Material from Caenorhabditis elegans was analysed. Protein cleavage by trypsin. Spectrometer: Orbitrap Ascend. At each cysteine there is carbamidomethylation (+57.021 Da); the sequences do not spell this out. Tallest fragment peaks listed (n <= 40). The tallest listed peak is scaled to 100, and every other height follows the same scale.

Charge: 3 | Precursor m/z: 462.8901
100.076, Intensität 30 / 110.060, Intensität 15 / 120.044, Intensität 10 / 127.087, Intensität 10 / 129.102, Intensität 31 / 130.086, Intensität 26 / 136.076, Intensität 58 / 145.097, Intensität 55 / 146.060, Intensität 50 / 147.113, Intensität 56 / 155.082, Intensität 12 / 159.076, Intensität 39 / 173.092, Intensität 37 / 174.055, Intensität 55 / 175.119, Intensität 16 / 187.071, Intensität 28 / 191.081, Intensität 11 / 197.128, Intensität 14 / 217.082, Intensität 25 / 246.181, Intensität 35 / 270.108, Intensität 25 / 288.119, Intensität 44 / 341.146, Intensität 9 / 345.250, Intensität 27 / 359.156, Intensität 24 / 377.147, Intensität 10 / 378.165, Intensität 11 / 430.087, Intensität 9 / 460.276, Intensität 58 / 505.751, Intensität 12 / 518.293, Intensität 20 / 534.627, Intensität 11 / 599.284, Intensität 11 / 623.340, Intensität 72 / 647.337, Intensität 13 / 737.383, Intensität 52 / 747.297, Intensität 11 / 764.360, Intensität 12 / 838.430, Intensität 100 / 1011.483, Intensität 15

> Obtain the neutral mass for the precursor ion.
1385.648 Da, obtained as 3 × (m/z − 1.00728).

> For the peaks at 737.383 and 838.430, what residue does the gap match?
The step is 101.047; threonine (T) has residue mass 101.048 and matches it.

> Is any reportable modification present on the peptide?
Yes, record oxidation to kynurenine on W5.

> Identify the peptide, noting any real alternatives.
{"ATDAW[+3.9949]TNYDVVK": "90%"}

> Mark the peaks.
838.430 (y7); 623.340 (y5); 136.076 (Y immonium); 460.276 (y4); 147.113 (y1); 145.097 (a2); 737.383 (y6); 288.119 (b3); 159.076 (int. DA-CO); 173.092 (b2); 246.181 (y2); 129.102 (y1-H2O); 187.071 (int. DA); 345.250 (y3); 130.086 (y1-NH3); 217.082 (int. TD); 270.108 (b3-H2O); 359.156 (b4); 1011.483 (y8-NH3); 155.082 (b2-H2O); 505.751 (y8-H2O++); 378.165 (int. YDV); 747.297 (b7-NH3); 377.147 (int. DAW[+3.9949]); 341.146 (b4-H2O)

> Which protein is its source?
Condensin complex subunit dpy-26 (dpy-26, G5EGE9), residues 534 to 545.

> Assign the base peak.
Assignment for m/z 838.430: y7, i.e. the last 7 residues (TNYDVVK), charge 1+.

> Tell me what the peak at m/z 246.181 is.
At m/z 246.181: y2, corresponding to the last 2 residues (VK), charge 1+.